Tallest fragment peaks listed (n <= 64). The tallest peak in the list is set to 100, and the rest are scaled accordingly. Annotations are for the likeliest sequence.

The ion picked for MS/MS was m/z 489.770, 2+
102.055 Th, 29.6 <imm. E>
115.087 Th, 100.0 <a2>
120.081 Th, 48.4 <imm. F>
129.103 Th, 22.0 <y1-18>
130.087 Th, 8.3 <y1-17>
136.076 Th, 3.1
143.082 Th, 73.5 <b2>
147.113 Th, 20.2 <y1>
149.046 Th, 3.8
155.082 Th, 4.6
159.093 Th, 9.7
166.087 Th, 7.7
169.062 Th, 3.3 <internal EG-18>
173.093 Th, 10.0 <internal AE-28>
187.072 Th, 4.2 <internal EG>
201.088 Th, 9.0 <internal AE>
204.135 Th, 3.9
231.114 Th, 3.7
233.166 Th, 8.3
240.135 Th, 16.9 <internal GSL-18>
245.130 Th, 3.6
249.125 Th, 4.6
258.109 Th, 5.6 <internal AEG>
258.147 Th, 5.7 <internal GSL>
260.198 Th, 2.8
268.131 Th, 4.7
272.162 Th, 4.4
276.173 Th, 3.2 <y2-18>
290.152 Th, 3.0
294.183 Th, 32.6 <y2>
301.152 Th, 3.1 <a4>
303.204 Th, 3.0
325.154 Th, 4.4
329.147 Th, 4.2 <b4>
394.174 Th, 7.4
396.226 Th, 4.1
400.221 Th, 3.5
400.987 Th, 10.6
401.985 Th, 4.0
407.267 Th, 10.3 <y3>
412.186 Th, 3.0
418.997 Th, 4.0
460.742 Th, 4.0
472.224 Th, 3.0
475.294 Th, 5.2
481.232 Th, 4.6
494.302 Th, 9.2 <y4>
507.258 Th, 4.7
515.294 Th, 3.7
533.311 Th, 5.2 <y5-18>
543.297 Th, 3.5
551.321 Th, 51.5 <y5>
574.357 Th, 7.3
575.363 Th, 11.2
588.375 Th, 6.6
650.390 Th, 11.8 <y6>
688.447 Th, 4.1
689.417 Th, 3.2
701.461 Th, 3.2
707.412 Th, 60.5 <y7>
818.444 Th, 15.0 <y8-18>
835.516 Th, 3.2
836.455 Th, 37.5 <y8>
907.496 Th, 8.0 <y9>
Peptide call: AAEGVGSLFK
Reliability: very strong
Modified residues: none; Explained intensity: 77%; From protein: ADP,ATP carrier protein 2 (PET9, P18239); Species: Saccharomyces cerevisiae; Precursor neutral mass: 977.525 Da; Peptide ends: one end was not made by the enzyme

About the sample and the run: Derived from Saccharomyces cerevisiae. Sample details: material: mitochondria; genotype: wild type; method: Orbitrap Exploris 480, DDA positive mode. Protein digestion was performed with trypsin. Fragmentation type: HCD.